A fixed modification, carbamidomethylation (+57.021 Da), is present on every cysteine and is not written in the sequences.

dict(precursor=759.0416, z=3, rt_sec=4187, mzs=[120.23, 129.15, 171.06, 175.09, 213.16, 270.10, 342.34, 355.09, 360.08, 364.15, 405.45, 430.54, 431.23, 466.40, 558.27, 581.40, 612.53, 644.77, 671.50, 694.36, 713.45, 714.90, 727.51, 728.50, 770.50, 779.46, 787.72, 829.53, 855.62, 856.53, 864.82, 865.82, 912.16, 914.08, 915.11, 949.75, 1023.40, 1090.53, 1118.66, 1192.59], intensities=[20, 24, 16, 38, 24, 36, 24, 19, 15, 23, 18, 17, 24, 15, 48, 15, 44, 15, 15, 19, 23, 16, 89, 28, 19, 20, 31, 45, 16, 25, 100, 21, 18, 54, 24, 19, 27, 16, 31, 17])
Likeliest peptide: ETFAVAVESNAWQDPAEVRR
Certainty: very strong, 99%
Mods: none
Precursor error: +0.0 ppm
Intensity explained: 50%
Bonds covered: 10 of 19
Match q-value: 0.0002
Protein match: Putative ligase MSMEG_5435/MSMEI_5285 (MSMEG_5435, A0R3D6)
Position in protein: 479-498
Residues the ladder does not order: E1-T2, A6-V7, N10-D14, P15-E17, V18-R19
Annotation: y15++ (864.82), y6 (727.51), y16++ (914.08), y1 (175.09), y6 iso1 (728.50), y18++ (1023.40), b4-H2O (431.23), b2-H2O (213.16), y6++ (364.15), imm F (120.23), y13++ (779.46), y17++ (949.75), y13-H2O++ (770.50), y3 (430.54), y12++ (714.90), y15-H2O++ (855.62), y11++ (671.50)

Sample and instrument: The sample was taken from Mycolicibacterium smegmatis. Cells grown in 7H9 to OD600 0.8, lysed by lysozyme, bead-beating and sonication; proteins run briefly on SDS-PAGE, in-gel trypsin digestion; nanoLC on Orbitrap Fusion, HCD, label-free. Recorded for this sample: material: whole cells; medium: Middlebrook 7H9; time: mid-exponential phase (OD600 0.8); genotype: wild type. The digest was prepared with trypsin. For these measurements the instrument was Orbitrap Fusion. Fragment m/z values are accurate only to about 0.5.